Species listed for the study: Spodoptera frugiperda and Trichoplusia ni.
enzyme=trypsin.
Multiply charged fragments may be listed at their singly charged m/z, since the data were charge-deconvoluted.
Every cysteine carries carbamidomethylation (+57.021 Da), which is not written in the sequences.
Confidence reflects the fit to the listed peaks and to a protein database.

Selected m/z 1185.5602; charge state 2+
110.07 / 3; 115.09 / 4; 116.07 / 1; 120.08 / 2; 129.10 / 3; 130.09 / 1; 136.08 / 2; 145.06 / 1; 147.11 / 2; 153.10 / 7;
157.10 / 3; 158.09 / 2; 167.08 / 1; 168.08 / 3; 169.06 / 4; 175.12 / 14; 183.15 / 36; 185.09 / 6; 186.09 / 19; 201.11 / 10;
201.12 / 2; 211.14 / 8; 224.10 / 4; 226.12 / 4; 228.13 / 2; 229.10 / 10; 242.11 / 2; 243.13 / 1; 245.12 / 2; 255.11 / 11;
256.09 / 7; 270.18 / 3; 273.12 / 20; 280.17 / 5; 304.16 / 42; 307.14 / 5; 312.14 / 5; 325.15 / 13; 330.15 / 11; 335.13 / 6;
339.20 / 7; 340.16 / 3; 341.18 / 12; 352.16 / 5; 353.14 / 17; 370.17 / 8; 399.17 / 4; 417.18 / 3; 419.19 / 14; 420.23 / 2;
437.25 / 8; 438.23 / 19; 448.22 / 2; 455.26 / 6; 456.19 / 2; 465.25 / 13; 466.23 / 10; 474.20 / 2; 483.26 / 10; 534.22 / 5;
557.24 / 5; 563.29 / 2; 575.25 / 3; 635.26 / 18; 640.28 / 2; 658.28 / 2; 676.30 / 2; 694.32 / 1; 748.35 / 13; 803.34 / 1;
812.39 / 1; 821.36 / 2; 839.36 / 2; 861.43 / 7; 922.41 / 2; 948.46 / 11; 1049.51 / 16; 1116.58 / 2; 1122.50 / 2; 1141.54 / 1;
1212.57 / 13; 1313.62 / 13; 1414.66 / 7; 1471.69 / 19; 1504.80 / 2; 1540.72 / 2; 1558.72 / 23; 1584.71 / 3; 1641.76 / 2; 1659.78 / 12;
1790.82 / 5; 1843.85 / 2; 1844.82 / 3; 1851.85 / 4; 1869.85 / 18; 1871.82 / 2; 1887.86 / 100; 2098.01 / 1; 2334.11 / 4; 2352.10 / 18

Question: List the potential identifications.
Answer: QGSPIPMTSGTTYTSLITDDER (99%)

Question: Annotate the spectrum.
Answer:
136.08  imm(Y)
145.06  GS internal
157.10  SP-CO internal
158.09  a2
167.08  SP-H2O internal
168.08  b2-H2O
169.06  b2-NH3
175.12  y1
183.15  PI-CO internal
185.09  SP internal
186.09  b2
201.11  PM-CO internal
201.12  SL internal
211.14  PI internal
224.10  GSP-H2O internal
229.10  PM internal
242.11  GSP internal
245.12  a3
255.11  b3-H2O
256.09  b3-NH3
273.12  b3
304.16  y2
312.14  PMT-H2O internal
330.15  PMT internal
352.16  b4-H2O
353.14  b4-NH3
370.17  b4
417.18  PMTS internal
419.19  y3
455.26  a5
465.25  b5-H2O
466.23  b5-NH3
474.20  PMTSG internal
483.26  b5
534.22  y4
563.29  b6-NH3
575.25  PMTSGT internal
635.26  y5
694.32  b7-NH3
748.35  y6
861.43  y7
948.46  y8
1049.51  y9
1212.57  y10
1313.62  y11
1414.66  y12
1471.69  y13
1540.72  y14-H2O
1558.72  y14
1641.76  y15-H2O
1659.78  y15
1790.82  y16
1869.85  y17-H2O
1887.86  y17
2098.01  y19

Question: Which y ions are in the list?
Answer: y1, y2, y3, y4, y5, y6, y7, y8, y9, y10, y11, y12, y13, y14, y15, y16, y17 and y19.

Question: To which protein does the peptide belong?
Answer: Probable glycerol kinase (LOC118262039, A0A9R0CTN7, Spodoptera frugiperda), residues 473 to 494; the same sequence is also encoded elsewhere (other genes: 1).

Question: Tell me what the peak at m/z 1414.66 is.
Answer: The ion observed at m/z 1414.66 is y12. It represents the last 12 residues (TTYTSLITDDER), charge 1+.

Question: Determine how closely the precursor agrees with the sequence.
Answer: The error is +0.1 ppm, given a calculated m/z of 1185.5601.